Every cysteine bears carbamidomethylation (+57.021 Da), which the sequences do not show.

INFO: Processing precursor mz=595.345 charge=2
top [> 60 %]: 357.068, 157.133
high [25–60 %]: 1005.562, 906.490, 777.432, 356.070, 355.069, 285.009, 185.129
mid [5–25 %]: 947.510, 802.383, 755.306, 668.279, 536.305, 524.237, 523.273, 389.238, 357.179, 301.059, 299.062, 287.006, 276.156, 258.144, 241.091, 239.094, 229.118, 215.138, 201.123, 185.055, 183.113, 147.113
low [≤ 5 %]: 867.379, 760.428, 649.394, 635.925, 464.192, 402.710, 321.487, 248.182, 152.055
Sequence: AIVEQLFIEK
Estimated confidence: 99%
Modifications: none; Elemental formula: C56H92N12O16; Explained intensity: 41%; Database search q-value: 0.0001; Organism: Caenorhabditis elegans; Measured neutral mass: 1188.675 Da
Identified fragments:
147.11	y1 +K
276.16	y2 +E
389.24	y3 +I
536.31	y4 +F
649.39	y5 +L
906.49	y7 +EQ
1005.56	y8 +V
185.13	b2 +AI
258.14	y2-H2O
760.43	y6-NH3
157.13	a2
357.18	VEQ internal

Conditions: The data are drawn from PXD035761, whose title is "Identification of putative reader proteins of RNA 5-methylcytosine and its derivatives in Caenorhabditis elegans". The biological material was derived from Caenorhabditis elegans. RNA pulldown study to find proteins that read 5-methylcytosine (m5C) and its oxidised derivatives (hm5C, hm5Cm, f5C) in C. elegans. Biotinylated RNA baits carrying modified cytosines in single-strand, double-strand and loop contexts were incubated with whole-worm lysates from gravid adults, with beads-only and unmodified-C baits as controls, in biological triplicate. Sample details: material: whole worm lysate, RNA bait pulldown; time: gravid adult; medium: NGM plates with E. coli HB101. The digest was prepared with trypsin. Recorded on Q Exactive. Peaks come from MaxQuant's processed lists, in which most multiply charged fragments are given as 1+.